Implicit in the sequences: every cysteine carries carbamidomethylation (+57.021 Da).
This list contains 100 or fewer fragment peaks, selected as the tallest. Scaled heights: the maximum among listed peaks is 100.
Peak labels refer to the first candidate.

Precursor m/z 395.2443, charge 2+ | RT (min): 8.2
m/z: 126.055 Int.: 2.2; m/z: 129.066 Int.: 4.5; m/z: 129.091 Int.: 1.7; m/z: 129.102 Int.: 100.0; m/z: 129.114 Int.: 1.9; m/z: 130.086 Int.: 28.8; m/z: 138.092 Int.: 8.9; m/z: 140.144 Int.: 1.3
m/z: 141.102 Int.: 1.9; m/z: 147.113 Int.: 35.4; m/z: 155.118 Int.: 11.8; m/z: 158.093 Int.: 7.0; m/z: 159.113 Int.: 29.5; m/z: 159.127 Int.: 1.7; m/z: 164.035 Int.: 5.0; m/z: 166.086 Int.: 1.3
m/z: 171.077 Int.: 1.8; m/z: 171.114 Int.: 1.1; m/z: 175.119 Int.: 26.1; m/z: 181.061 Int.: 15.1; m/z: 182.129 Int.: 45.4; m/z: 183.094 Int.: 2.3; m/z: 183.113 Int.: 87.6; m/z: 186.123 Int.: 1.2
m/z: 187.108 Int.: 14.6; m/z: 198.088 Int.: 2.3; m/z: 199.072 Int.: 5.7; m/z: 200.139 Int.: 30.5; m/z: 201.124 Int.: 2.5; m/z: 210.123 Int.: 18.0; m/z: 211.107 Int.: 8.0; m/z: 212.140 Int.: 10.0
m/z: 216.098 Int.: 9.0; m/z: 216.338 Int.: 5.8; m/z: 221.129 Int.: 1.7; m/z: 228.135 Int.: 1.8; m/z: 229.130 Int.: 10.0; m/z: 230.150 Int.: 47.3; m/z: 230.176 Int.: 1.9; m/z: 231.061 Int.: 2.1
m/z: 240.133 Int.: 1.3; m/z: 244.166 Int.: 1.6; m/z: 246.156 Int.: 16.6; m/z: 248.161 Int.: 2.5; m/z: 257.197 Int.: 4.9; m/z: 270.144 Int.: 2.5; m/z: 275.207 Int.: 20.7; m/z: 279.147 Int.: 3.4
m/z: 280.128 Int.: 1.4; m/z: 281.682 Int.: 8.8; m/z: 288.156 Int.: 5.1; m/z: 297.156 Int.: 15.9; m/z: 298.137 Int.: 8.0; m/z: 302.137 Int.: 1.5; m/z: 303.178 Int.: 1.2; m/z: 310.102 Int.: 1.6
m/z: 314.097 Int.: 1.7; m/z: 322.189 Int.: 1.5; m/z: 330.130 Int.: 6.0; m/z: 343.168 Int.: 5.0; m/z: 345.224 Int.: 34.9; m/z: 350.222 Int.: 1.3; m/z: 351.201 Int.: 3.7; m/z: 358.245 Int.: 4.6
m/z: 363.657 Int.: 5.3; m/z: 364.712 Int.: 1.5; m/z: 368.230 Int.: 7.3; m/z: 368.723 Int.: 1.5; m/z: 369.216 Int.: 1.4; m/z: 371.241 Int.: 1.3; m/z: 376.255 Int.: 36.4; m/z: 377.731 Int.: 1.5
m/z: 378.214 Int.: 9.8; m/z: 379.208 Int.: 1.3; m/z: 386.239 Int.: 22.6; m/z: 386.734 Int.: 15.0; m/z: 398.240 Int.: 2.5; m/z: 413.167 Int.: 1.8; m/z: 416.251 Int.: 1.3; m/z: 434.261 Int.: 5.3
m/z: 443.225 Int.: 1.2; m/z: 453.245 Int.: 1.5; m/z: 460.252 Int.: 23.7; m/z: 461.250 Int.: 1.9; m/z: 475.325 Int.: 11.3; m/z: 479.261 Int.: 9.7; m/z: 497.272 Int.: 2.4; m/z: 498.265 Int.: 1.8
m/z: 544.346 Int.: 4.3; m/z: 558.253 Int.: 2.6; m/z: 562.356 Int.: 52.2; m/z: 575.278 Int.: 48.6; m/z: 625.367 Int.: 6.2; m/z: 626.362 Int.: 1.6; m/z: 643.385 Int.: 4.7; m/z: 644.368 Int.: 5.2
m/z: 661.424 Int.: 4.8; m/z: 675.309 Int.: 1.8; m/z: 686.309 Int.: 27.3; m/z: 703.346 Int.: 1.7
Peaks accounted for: 147.11 y1 | 275.21 y2 | 376.26 y3 | 475.33 y4 | 562.36 y5 | 281.68 y5 2+ | 661.42 y6 | 228.14 b2 | 643.39 b6 | 322.19 b6 2+ | 129.10 y1-H2O | 130.09 y1-NH3 | 257.20 y2-H2O | 358.25 y3-H2O | 544.35 y5-H2O | 210.12 b2-H2O | 211.11 b2-NH3 | 297.16 b3-H2O | 298.14 b3-NH3 | 497.27 b5-H2O | 625.37 b6-H2O | 200.14 a2 | 386.24 precursor-H2O 2+ | 386.73 precursor-NH3 2+ | 270.14 int SVT-H2O | 288.16 int SVT | 416.25 int SVTK
ID: QVSVTKK 99%
Formula: C34H64N10O11; Bonds covered: 6 of 6; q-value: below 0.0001; Protein match: Mucin-2 (Fcgbpl1, E9PVG8); Neutral mass: 788.474 Da; Order not shown by the fragments: none

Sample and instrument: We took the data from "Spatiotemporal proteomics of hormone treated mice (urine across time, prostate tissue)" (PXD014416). The biological material was derived from Mus musculus. Recorded for this sample: material: prostate; treatment: untreated; time: 8 weeks. The peptides come from proteins digested with trypsin. The mass spectrometer used was Q Exactive, with HCD as the fragmentation method.